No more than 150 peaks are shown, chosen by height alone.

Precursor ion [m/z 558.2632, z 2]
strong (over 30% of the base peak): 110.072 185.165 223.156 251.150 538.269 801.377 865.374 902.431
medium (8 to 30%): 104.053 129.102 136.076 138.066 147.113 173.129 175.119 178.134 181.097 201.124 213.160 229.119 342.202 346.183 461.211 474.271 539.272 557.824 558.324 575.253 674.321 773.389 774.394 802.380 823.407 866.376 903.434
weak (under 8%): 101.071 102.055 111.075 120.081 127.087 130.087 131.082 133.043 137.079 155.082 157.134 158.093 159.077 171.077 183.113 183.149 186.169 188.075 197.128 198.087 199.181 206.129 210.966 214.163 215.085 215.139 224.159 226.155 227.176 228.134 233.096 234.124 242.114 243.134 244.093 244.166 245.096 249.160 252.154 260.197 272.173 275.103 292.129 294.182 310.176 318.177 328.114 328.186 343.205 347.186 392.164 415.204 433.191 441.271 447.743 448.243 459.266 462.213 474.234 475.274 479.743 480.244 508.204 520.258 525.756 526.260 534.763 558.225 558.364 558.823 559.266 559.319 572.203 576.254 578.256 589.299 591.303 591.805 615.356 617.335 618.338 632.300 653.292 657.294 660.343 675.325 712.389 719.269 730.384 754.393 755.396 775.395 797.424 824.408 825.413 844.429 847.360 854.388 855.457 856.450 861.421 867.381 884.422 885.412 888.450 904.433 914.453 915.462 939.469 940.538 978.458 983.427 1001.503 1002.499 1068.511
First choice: HLPDDPM[+15.9949]FK, 0.99
Formula: C50H74N12O15S
Matched intensity: 45%
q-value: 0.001
Observed mass: 1114.512 Da
Order not shown by the fragments: P3-D4, P6-M7
Fragment ions:
  223.156 a2
  251.150 b2
  110.072 imm. H
  538.269 y4
  801.377 y7-CH4SO
  865.374 y7
  474.271 y4-CH4SO
  129.102 y1-H2O
  866.376 y7 isotope
  147.113 y1
  802.380 y7-CH4SO isotope
  539.272 y4 isotope
  104.053 imm. M
  475.274 y4-CH4SO isotope
  130.087 y1-NH3
  252.154 b2 isotope
  578.256 b5
  120.081 imm. F
  224.159 a2 isotope
  294.182 y2
  653.292 y5
  589.299 y5-CH4SO
  572.203 int(PDDPM[+15.9949])
  328.114 int(PDD)
  719.269 int(PDDPM[+15.9949]F)
  847.360 y7-H2O
  433.191 y7 2+
  526.260 p-CH4SO 2+
  978.458 y8
  520.258 y4-H2O
  867.381 y7 2nd isotope
  392.164 int(PM[+15.9949]F)
  657.294 b6-H2O
  111.075 imm. H isotope

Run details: Experimental condition: organism: Phyllorhiza punctata; material: mantle; setting: aquarium-maintained adults. enzyme=trypsin. Mass spectrometer used: Q Exactive HF.